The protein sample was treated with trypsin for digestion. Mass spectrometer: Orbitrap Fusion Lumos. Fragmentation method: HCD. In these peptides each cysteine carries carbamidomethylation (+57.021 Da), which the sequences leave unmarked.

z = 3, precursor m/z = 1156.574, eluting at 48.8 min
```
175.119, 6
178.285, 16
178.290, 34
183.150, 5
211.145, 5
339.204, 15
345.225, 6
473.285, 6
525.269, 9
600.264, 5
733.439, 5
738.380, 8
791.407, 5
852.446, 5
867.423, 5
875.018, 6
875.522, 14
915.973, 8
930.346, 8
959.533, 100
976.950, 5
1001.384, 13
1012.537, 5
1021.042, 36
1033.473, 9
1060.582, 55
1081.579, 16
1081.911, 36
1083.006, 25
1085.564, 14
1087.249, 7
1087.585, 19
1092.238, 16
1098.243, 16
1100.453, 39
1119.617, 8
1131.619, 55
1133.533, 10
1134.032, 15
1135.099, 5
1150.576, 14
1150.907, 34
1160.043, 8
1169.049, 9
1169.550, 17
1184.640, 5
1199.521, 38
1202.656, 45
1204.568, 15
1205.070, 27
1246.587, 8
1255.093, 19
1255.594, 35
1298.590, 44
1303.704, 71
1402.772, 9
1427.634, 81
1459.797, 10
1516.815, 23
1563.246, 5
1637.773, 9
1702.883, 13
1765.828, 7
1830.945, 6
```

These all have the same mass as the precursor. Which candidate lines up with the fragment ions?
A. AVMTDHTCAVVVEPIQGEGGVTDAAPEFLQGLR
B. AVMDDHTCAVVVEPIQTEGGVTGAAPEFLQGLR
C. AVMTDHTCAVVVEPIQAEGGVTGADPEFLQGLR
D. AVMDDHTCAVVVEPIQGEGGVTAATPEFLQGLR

The peptide is AVMDDHTCAVVVEPIQGEGGVTAATPEFLQGLR (D).

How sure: 99%
Fragment matches: 175.119: y1 | 183.150: int. PI-CO | 211.145: int. PI | 339.204: int. PIQ | 345.225: y3 | 473.285: y4 | 525.269: int. PIQGE | 600.264: b11²⁺ | 733.439: y6 | 915.973: y18²⁺ | 930.346: b8 | 959.533: y8 | 1001.384: b9 | 1012.537: y20-NH3²⁺ | 1021.042: y20²⁺ | 1033.473: b20²⁺ | 1060.582: y9 | 1083.006: b21²⁺ | 1085.564: y21²⁺ | 1100.453: b10 | 1131.619: y10 | 1133.533: b22²⁺ | 1134.032: b22²⁺ iso1 | 1135.099: y22²⁺ | 1150.576: parent-H2O³⁺ | 1150.907: parent-NH3³⁺ | 1160.043: b23-H2O²⁺ | 1169.049: b23²⁺ | 1169.550: b23²⁺ iso1 | 1184.640: y23²⁺ | 1199.521: b11 | 1202.656: y11 | 1204.568: b24²⁺ | 1205.070: b24²⁺ iso1 | 1246.587: b25-NH3²⁺ | 1255.093: b25²⁺ | 1255.594: b25²⁺ iso1 | 1298.590: b12 | 1303.704: y12 | 1402.772: y13 | 1427.634: b13 | 1459.797: y14 | 1516.815: y15 | 1637.773: b15 | 1702.883: y17 | 1765.828: b16 | 1830.945: y18